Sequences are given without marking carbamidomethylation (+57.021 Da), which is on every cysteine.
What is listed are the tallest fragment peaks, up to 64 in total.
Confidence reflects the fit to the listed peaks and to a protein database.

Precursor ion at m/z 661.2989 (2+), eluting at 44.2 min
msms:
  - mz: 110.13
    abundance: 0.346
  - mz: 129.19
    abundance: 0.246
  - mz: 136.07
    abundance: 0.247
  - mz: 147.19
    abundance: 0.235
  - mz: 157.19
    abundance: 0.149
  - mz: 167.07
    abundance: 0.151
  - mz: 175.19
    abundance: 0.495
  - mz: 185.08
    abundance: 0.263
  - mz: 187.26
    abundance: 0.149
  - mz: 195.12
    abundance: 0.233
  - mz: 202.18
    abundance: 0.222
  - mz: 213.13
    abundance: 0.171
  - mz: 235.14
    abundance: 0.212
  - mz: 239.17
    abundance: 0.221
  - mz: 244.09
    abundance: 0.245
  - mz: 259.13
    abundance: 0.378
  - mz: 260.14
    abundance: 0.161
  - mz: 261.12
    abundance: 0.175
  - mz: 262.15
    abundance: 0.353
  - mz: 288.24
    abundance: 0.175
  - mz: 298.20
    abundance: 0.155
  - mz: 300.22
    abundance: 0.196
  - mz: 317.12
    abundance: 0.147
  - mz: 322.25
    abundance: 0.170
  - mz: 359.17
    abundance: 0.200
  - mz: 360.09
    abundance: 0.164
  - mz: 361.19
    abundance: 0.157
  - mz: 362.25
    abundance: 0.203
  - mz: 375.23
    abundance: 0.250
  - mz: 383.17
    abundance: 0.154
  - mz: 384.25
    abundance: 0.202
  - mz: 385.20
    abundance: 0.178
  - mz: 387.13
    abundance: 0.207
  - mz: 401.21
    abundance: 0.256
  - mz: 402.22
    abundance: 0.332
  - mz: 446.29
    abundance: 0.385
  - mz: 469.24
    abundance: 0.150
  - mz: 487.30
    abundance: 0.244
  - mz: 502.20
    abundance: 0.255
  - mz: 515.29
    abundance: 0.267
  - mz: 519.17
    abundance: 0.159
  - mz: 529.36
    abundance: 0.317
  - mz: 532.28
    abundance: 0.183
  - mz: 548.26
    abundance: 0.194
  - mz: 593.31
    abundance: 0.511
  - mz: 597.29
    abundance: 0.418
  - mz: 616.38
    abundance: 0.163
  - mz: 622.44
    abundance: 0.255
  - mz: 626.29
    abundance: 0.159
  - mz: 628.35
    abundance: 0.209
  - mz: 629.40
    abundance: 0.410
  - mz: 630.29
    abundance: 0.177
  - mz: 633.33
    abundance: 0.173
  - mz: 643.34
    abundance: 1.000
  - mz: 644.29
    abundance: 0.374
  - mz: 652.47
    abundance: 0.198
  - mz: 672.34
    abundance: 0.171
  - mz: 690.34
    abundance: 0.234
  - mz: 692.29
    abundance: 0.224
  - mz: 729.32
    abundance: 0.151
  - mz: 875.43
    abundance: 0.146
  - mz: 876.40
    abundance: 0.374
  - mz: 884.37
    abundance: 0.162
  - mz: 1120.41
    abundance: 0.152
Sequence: [Gln->pyro-Glu]-QM[Oxidation]QDQVM[Oxidation]ALSR (near certain)
Modified residues: cyclisation to pyroglutamate on the N-terminus, oxidation on M2 and oxidation on M7; Formula: C52H88N16O20S2; Monoisotopic mass: 1320.5802 Da; Error: +2.3 ppm; Matched intensity: 28%; Cleavages seen: 9 of 10; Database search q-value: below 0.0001; Neutral mass: 1320.583 Da; Order not shown by the fragments: Q1-M2
Fragment annotation: 157.19 -> y1-H2O | 175.19 -> y1 | 259.13 -> b2 | 262.15 -> y2 | 359.17 -> a3 | 375.23 -> y3 | 387.13 -> b3 | 446.29 -> y4 | 502.20 -> b4 | 532.28 -> y9++ | 593.31 -> y5 | 652.47 -> precursor-H2O++ | 692.29 -> y6 | 729.32 -> b6 | 876.40 -> b7

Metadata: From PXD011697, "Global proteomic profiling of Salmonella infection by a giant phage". Sample source (organism): Salmonella phage SPN3US. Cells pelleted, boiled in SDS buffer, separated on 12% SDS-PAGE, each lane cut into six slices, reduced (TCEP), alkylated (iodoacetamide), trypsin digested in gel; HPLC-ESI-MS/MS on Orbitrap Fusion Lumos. Recorded for this sample: material: cells; medium: M9CA medium with glucose. Cleavage enzyme: trypsin. These spectra were measured on Orbitrap Fusion Lumos. Low-resolution MS/MS; allow 0.5 m/z on fragment masses.